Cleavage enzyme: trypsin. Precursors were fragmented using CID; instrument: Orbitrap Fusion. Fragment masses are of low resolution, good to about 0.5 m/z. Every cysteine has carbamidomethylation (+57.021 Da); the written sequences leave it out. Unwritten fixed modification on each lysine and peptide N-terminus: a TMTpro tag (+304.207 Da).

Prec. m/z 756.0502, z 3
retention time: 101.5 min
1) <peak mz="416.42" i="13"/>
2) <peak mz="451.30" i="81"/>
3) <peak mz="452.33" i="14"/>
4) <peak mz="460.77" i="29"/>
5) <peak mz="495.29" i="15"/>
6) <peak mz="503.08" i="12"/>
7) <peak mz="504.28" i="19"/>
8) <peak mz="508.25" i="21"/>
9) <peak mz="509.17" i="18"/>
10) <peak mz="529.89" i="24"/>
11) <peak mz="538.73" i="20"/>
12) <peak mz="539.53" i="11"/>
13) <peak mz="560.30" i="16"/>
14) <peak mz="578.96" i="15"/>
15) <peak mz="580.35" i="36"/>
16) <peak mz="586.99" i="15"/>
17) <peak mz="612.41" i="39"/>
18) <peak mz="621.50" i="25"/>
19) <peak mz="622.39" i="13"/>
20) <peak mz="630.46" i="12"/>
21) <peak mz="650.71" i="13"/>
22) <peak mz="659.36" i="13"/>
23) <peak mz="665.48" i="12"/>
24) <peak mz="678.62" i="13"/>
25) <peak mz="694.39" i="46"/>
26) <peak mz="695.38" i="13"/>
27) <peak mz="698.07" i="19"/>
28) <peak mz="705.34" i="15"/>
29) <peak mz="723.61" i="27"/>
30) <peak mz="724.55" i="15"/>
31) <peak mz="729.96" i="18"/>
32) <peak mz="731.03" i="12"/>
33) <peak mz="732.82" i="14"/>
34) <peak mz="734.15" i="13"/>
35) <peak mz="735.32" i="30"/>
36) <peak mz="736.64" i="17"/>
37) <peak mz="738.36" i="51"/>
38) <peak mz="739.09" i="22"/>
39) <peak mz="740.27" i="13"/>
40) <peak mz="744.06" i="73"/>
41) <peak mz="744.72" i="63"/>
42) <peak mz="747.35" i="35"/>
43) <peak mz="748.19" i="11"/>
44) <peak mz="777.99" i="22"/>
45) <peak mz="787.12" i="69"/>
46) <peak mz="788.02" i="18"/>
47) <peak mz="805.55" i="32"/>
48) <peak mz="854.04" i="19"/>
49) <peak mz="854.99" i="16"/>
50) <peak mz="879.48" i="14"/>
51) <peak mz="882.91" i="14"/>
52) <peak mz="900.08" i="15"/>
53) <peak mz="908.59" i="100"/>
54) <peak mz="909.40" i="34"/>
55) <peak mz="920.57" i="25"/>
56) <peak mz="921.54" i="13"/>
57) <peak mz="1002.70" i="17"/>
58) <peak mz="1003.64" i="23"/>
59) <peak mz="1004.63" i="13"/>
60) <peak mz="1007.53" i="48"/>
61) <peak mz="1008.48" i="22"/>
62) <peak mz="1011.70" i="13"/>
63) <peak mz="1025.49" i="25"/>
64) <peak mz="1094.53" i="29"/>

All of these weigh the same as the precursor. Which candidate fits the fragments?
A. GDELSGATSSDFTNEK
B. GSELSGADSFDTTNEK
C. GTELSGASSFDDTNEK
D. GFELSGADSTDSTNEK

Answer: C, GTELSGASSFDDTNEK.

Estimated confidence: 0.99
Explained peaks: 908.59 [b15++] | 451.30 [y1+] | 787.12 [b13++] | 1007.53 [b8+] | 694.39 [y3+] | 612.41 [b10-H2O++] | 580.35 [y2+] | 1094.53 [b9+] | 621.50 [b10++ or y8-H2O++] | 1025.49 [y6+] | 920.57 [b7+] | 504.28 [b8++] | 705.34 [b4+] | 452.33 [y1+ iso1] | 921.54 [b7+ iso1] | 695.38 [y3+ iso1] | 630.46 [y8++]